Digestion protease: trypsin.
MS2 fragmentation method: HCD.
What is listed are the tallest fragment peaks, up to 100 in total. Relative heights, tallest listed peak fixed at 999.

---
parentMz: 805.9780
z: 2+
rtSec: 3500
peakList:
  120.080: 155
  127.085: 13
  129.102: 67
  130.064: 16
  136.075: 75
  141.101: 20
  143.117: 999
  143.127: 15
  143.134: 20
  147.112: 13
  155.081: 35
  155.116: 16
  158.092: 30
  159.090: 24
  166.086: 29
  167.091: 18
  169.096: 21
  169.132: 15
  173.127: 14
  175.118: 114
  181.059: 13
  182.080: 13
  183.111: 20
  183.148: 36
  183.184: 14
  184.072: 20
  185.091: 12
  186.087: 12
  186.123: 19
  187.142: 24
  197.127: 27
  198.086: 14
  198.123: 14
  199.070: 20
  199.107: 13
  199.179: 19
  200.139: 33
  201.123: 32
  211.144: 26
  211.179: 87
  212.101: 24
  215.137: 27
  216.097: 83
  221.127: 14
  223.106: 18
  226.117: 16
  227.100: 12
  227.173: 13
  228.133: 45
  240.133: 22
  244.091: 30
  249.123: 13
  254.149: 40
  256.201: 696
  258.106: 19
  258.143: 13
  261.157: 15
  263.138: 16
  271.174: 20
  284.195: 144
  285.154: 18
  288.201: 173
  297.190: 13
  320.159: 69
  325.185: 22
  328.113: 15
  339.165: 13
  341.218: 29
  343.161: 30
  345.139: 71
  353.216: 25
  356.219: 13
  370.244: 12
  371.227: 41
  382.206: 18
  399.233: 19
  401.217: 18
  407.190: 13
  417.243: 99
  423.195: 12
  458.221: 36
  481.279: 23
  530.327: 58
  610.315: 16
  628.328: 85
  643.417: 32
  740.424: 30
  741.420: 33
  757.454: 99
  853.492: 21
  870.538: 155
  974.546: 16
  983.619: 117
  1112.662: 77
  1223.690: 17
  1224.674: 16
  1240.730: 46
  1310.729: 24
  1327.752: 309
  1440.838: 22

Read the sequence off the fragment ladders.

At charge 2+, a precursor m/z of 805.9780 gives a neutral mass of 1609.941 Da.

y series | from C-terminus | start H2O + H+ (19.018):
y1 175.118: +156.100 = R
y2 288.201: +113.083 = L/I
y3 417.243: +129.042 = E
y4 530.327: +113.084 = L/I
y5 643.417: +113.090 = L/I
y6 757.454: +114.037 = N
y7 870.538: +113.084 = L/I
y8 983.619: +113.081 = L/I
y9 1112.662: +129.043 = E
y10 1240.730: +128.068 = Q
y11 1327.752: +87.022 = S
y12 1440.838: +113.086 = L/I
Intact peptide (MH+) less the final y ion: 170.11 = L/I with the terminal +57.02

We read the b series from the N-terminus, starting from a proton (1.007):
b 284.195: +283.188 = a gap of unknown composition
b 371.227: +87.032 = S
b 628.328: +257.101 = a gap, perhaps A + W, or C(+57.02) + P, or E + Q

Peptide: [Carbamidomethyl]-IISQEILNLIELR | calculated mass: 1609.940 Da. Caveat: nothing in these steps tells L from I.

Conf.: 0.85
Fragment assignments:
143.117 → a1+
158.092 → y1-NH3+
173.127 → internal-IS-CO
175.118 → y1+
183.111 → internal-IS-H2O
198.086 → internal-SQ-H2O
199.179 → internal-IL-CO
200.139 → internal-LN-CO
201.123 → internal-IS
216.097 → internal-SQ
227.173 → internal-IL
228.133 → internal-LN
256.201 → a2+
258.106 → internal-QE
271.174 → y2-NH3+
284.195 → b2+
288.201 → y2+
341.218 → internal-ILN
345.139 → internal-SQE
353.216 → b3-H2O+
356.219 → internal-EIL
371.227 → b3+
399.233 → y3-H2O+
417.243 → y3+
458.221 → internal-ISQE
481.279 → b4-H2O+
530.327 → y4+
610.315 → b5-H2O+
628.328 → b5+
643.417 → y5+
740.424 → y6-NH3+
757.454 → y6+
870.538 → y7+
983.619 → y8+
1112.662 → y9+
1223.690 → y10-NH3+
1240.730 → y10+
1310.729 → y11-NH3+
1327.752 → y11+
1440.838 → y12+